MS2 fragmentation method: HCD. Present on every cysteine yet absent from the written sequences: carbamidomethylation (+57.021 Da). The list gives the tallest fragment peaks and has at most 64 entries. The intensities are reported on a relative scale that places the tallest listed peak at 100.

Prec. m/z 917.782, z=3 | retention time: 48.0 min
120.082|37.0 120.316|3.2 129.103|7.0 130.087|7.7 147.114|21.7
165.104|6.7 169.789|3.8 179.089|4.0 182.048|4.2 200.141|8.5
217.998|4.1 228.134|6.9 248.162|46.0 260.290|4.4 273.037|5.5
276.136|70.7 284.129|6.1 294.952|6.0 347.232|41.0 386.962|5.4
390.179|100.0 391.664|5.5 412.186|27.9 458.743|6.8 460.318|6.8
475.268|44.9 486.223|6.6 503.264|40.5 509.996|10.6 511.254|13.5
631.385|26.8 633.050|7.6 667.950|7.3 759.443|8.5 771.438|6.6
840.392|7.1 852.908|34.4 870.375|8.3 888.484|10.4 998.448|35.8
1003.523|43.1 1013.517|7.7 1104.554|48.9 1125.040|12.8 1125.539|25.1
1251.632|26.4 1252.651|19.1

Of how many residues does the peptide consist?
It has 24 residues.

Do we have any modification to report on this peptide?
No, none.

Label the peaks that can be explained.
y1 +K at 147.11; y2 +T at 248.16; y3 +V at 347.23; y4 +I at 460.32; y6 +GN at 631.39; y7 +Q at 759.44; y8 +E at 888.48; y9 +D at 1003.52; y10 +T at 1104.55; y11 +F at 1251.63; y20^2 at 1125.04; b2 +FQ at 276.14; b3 +N at 390.18; b4 +I at 503.26; b9 at 1013.52; y1-H2O at 129.10; y1-NH3 at 130.09; a4 at 475.27; internal NI-CO at 200.14; internal NI at 228.13; internal PGEQ at 412.19; internal PGEQV at 511.25; immonium F at 120.08; y20^2 M+1 at 1125.54

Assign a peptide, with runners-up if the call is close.
FQNIPGEQVTEEQFTDEQGNIVTK
Est. probability: 0.99
Lower-ranked matches: n/a

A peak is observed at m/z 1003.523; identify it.
m/z 1003.523 is identified as y9, representing the last 9 residues (DEQGNIVTK), charge 1+.

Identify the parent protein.
Ankyrin-1 (ANK1, P16157), residues 1802 to 1825.

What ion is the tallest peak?
The ion observed at m/z 390.179 is b3. It represents the first 3 residues (FQN), charge 1+.

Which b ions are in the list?
b2, b3, b4 and b9.